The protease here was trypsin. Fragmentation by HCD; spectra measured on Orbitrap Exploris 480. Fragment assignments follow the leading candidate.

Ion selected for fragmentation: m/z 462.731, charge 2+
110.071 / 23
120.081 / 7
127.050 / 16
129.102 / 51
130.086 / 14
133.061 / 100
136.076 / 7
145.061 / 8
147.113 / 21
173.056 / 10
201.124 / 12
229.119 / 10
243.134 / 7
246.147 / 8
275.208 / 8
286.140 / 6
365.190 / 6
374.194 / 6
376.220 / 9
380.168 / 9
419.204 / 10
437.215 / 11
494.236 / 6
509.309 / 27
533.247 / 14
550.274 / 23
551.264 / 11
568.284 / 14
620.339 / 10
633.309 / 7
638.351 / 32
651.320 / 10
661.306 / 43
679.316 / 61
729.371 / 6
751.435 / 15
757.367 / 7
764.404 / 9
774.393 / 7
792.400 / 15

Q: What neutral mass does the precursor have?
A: Using (m/z − 1.00728) × 2, the mass is 923.447 Da.

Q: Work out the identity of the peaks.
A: [(133.061, "y1"), (246.147, "y2"), (437.215, "b4"), (494.236, "b5"), (679.316, "b7"), (792.400, "b8"), (229.119, "y2-17"), (419.204, "b4-18"), (533.247, "b6-18"), (661.306, "b7-18"), (774.393, "b8-18"), (651.320, "a7"), (764.404, "a8"), (380.168, "internal-HGGQ"), (110.071, "imm. H")]

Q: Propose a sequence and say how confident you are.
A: EGIHGGQLN
Match probability: 0.99
Not ruled out: n/a

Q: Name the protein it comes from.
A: Profilin (pfn2b, Q802D5), residues 117 to 125.